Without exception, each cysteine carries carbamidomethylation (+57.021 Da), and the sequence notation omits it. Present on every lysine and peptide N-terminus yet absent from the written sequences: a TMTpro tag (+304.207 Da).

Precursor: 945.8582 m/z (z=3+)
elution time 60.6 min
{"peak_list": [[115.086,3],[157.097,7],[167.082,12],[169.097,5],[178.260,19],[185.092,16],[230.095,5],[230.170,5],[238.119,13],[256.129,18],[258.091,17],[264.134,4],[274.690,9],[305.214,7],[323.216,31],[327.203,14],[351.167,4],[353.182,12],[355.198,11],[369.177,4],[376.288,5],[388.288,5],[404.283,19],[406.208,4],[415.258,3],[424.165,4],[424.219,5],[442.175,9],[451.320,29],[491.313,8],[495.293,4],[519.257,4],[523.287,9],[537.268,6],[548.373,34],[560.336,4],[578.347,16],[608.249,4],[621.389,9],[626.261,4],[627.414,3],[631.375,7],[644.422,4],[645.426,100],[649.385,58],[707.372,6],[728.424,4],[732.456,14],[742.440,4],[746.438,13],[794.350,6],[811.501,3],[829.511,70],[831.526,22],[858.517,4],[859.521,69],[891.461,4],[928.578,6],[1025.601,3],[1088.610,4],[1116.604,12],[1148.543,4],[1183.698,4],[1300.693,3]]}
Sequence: VSSAPIPCPSPSPAPSAVPSPPK - 0.99
Modified residues: only the fixed ones | Monoisotopic mass: 2834.5497 Da | Share of listed intensity explained: 87% | Bond coverage: 15 of 22 | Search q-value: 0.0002 | From protein: BAG family molecular chaperone regulator 3 (Bag3, Q9JLV1) | Location: 371-393
Peak assignments: 451.320 (y1+ +K); 548.373 (y2+ +P); 274.690 (y2++); 645.426 (y3+ +P); 323.216 (y3++); 732.456 (y4+ +S); 829.511 (y5+ +P); 415.258 (y5++); 928.578 (y6+ +V); 1183.698 (y9+ +PSA); 404.283 (b1+ +V); 491.313 (b2+ +S); 578.347 (b3+ +S); 649.385 (b4+ +A); 746.438 (b5+ +P); 859.521 (b6+ +I); 1116.604 (b8+ +PC); 1300.693 (b10+ +PS); 627.414 (y3-H2O+); 811.501 (y5-H2O+); 560.336 (b3-H2O+); 631.375 (b4-H2O+); 728.424 (b5-H2O+); 376.288 (a1+); 621.389 (a4+); 831.526 (a6+); 1088.610 (a8+); 157.097 (int PS-CO); 167.082 (int PS-H2O); 169.097 (int AP); 185.092 (int PS); 230.095 (int PC-CO); 238.119 (int SAP-H2O); 256.129 (int SAP); 258.091 (int PC); 353.182 (int PSPA); 355.198 (int PSAV); 369.177 (int PSPS); 424.219 (int PAPSA); 442.175 (int PCPS); 523.287 (int PAPSAV); 537.268 (int PSPSPA); 626.261 (int PCPSPS); 305.214 (tag ion)

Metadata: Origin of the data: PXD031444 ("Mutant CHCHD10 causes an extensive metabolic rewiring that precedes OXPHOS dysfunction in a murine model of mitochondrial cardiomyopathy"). In terms of species, the sample is from Mus musculus. Digestion enzyme: trypsin. The fragmentation method was HCD, and the measurements were made on Orbitrap Fusion Lumos.